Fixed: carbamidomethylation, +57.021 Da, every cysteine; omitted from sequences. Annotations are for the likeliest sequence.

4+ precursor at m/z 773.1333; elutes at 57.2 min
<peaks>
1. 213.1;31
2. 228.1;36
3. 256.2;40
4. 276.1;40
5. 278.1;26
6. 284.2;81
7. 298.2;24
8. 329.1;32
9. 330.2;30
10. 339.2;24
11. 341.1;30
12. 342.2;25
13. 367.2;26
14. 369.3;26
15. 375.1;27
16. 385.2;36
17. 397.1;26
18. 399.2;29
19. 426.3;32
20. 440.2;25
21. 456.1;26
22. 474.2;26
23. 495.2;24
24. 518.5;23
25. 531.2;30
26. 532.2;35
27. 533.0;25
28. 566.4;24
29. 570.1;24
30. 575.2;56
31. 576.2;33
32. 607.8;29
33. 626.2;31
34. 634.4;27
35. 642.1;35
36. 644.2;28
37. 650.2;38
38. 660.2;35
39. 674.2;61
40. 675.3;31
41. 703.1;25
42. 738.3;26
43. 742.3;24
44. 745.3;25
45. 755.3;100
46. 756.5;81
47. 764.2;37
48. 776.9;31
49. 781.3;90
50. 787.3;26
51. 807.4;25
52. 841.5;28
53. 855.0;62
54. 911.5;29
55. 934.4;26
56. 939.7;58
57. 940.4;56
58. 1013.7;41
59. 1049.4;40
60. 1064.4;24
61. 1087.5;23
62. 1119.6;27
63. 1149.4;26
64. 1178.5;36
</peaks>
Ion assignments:
781.3: b7
855.0: y16^2
939.7: y18^2
1013.7: y19^2
1049.4: y10
650.2: b6
228.1: y2-H2O
1178.5: y11
776.9: y14^2
911.5: y17^2
634.4: y6
738.3: y20^3 or b20^3
934.4: y9
745.3: y7-H2O
1064.4: b9
518.5: y14^3
Putative peptide: LHNGVEMPWFGLGVFKVEN[Deamidated]GNEATESVK [0.95]
PTMs: deamidation on N19 | Calculated mass: 3088.4964 Da | Mass error: +2.5 ppm | Source protein: Glyoxal reductase (yvgN, O32210) | Protein's organism: Bacillus subtilis | Precursor neutral mass: 3088.504 Da | Stretches of unproven order: L1-E6, P8-W9, G13-V14, F15-V17, G20-E22, A23-K28

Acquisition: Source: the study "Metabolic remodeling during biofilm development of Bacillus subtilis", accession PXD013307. The sample comes from Bacillus subtilis subsp. subtilis NCIB 3610 = ATCC 6051 = DSM 10. Recorded for this sample: strain: NCIB 3610; material: pellicle biofilm cells; time: 32 h. Proteins were subjected to digestion with trypsin. Fragmentation = HCD. MS2 resolution: low (0.5 m/z tolerance).